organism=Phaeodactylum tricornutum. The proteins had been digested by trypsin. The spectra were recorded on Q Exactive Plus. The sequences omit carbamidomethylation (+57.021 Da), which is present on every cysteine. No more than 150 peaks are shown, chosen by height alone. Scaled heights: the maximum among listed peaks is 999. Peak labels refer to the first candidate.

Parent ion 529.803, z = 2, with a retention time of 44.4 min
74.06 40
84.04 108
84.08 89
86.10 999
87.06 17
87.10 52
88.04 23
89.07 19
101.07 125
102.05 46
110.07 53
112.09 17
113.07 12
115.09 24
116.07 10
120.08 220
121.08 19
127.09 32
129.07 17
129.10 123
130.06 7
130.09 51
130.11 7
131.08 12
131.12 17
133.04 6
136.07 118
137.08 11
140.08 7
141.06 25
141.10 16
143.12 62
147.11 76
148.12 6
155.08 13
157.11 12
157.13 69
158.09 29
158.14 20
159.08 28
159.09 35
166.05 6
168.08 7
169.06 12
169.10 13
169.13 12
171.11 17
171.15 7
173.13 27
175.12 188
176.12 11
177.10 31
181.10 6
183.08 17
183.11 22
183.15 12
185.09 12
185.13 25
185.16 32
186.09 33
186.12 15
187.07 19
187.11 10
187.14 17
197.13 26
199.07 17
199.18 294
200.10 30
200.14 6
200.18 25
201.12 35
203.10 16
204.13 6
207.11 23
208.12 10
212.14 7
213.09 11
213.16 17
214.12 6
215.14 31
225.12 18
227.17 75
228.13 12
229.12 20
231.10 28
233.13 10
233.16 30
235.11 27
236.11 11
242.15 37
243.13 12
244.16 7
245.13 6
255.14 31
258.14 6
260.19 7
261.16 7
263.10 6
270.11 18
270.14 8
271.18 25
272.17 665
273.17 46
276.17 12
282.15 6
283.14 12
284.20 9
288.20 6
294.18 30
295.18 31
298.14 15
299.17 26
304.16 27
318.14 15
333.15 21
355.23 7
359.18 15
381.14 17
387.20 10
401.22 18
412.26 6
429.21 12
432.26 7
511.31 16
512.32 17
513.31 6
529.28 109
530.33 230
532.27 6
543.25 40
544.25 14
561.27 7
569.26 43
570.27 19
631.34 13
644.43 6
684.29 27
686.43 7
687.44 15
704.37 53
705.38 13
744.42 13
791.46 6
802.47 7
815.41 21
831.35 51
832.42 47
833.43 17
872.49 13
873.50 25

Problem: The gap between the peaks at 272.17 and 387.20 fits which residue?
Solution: Here the gap is 115.03, a match for aspartate (D) with its residue mass of 115.03.

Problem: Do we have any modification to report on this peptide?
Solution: None to report.

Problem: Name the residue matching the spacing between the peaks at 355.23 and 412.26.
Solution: Difference 57.03, in line with glycine (G) (residue mass 57.02).

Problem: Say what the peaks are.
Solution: y(1) (175.12) | y(2) (272.17) | y(3) (387.20) | y(6) (704.37) | y(7) (832.42) | b(2) (227.17) | b(3) (355.23) | b(4) (412.26) | y(1)-H2O (157.11) | y(1)-NH3 (158.09) | y(2)-NH3 (255.14) | y(7)-NH3 (815.41) | a(2) (199.18) | int(DP-CO) (185.09) | int(QG) (186.09) | int(ID-CO) (201.12) | int(DP) (213.09) | int(ID) (229.12) | int(FI-CO) (233.16) | int(IQ) (242.15) | int(FI) (261.16) | int(IQG) (299.17) | int(QGF) (333.15) | imm Q-NH3 (84.04) | imm L/I (86.10) | imm D (88.04) | imm Q (101.07) | imm R-NH3 (112.09) | imm F (120.08) | imm L/I 13C (87.10) | imm F 13C (121.08) | y(1) 13C (176.12) | a(2) 13C (200.18) | y(2) 13C (273.17) | y(6) 13C (705.38) | y(7) 13C (833.43)

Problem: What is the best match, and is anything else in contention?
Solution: IIQGFIDPR
ID confidence: very high